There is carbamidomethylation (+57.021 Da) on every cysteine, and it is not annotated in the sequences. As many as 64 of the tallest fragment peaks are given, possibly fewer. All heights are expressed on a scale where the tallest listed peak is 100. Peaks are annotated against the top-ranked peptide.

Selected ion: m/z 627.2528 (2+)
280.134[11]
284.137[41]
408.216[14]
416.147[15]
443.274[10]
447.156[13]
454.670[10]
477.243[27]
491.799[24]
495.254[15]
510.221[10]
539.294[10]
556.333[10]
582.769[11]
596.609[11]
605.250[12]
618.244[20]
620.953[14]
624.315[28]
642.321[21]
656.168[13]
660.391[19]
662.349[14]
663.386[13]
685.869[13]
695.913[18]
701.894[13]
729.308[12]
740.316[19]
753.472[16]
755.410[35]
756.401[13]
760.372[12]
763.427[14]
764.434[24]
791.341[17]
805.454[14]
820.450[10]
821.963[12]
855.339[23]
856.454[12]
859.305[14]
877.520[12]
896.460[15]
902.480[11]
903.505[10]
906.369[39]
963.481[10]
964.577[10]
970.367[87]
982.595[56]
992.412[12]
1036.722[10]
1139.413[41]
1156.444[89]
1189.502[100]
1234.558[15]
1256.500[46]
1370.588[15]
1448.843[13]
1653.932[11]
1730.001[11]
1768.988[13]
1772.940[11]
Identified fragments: y4 = 510.221 | y6 +ET = 740.316 | y7 +D = 855.339 | y8 +D = 970.367 | y9 +W = 1156.444 | b2 +PW = 284.137 | b7 = 859.305 | y7-64 = 791.341 | y8-64 = 906.369 | y9-17 = 1139.413 | prec-18^2 = 618.244
Top candidate: PWDDETDM[+15.9949]TK - 0.99
Share of listed intensity explained: 31%
Backbone bonds with an ion: 6 of 9
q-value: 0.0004

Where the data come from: Source organism: Mus musculus. Conditions of this sample: treatment: proximity-dependent biotinylation of Lima1 interactors; extract: anti-biotin antibody enrichment of biotinylated peptides. Enzyme used for proteolysis: trypsin. Measurements were performed with timsTOF Pro as the instrument. The software merged each recognised isotope cluster into one peak at charge 1.